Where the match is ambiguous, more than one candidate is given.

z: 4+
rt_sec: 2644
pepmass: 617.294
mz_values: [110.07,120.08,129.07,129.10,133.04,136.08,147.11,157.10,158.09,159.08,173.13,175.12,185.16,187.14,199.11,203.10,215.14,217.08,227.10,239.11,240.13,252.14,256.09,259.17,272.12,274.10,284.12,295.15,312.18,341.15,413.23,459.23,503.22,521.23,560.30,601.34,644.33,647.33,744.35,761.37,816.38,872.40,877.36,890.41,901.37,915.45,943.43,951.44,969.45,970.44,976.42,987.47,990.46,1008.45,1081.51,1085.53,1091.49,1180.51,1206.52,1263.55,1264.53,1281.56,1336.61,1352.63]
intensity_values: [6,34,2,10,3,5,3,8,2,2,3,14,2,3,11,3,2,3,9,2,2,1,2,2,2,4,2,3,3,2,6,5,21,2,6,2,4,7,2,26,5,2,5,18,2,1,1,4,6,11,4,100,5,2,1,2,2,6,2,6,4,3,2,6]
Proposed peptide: VGDTLTRGDC[Carbamidomethyl]FGTVPENSFTHR
Assignment confidence: 99%
Runners-up: -
Monoisotopic mass: 2465.1394 Da; Intensity explained: 72%; Bonds covered: 11 of 21; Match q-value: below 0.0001
Ion assignments: 987.47 -> y8, 120.08 -> imm. F, 761.37 -> y6, 890.41 -> y7, 175.12 -> y1, 199.11 -> internal-PE-CO, 970.44 -> y8-NH3, 129.10 -> a2, 227.10 -> internal-PE, 157.10 -> b2, 647.33 -> y5, 110.07 -> imm. H, 560.30 -> y4, 969.45 -> y8-H2O, 413.23 -> y3, 274.10 -> internal-GDT, 312.18 -> y2, 217.08 -> internal-DT, 187.14 -> internal-TL-CO, 133.04 -> imm. C(cam), 295.15 -> y2-NH3, 159.08 -> internal-GT, 215.14 -> internal-TL, 341.15 -> internal-PEN, 272.12 -> b3, 256.09 -> internal-GDT-H2O, 158.09 -> y1-NH3, 239.11 -> internal-TH, 872.40 -> y7-H2O, 744.35 -> y6-NH3, 915.45 -> b9

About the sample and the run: Proteins were digested with trypsin. Instrument of acquisition: Q Exactive.